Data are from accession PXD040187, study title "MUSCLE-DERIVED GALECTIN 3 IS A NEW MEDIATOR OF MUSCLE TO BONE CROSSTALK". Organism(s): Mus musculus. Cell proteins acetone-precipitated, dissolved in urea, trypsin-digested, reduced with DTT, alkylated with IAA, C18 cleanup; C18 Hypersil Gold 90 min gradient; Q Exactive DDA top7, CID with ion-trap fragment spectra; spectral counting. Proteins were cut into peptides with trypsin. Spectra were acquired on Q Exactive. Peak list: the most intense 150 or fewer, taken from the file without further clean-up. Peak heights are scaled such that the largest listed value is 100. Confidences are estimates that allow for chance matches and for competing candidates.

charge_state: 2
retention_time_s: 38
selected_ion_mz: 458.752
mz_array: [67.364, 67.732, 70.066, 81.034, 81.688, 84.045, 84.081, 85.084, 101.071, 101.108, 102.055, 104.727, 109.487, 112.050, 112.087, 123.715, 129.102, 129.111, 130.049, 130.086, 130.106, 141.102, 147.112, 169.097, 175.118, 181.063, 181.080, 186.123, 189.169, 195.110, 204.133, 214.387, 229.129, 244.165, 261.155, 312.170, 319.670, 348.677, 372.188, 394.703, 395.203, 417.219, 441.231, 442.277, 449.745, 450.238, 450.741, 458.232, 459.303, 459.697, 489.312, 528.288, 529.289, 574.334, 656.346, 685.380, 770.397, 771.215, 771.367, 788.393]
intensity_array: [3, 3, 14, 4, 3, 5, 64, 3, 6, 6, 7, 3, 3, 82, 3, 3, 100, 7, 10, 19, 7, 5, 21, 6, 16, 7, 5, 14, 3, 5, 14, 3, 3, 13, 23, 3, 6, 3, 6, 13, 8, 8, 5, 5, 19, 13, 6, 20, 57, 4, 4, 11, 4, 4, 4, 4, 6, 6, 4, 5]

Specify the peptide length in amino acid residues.
9 residues in total.

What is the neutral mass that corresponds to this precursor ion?
Subtract 1.00728 from the m/z and multiply the result by 2: 915.489 Da.

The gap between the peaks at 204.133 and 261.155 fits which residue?
Gap 57.022: glycine (G), residue mass 57.021.

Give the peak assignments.
84.05: immonium Q-NH3
84.08: immonium K-NH3
85.08: immonium K-NH3 iso1
101.07: immonium Q
101.11: immonium K
102.06: a1
112.09: immonium R-NH3
129.10: y1-H2O
130.05: b1
130.09: y1-NH3
147.11: y1
186.12: y2-H2O
195.11: y4^2
204.13: y2
261.16: y3
319.67: b6-H2O^2
348.68: b7-NH3^2
372.19: y4-NH3
449.75: precursor-H2O^2
450.24: precursor-NH3^2
450.74: precursor-NH3^2 iso1
528.29: b5
529.29: b5 iso1
574.33: y6
656.35: b6

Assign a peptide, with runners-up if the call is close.
[+42.0106]-SGRGKQGGK, fairly confident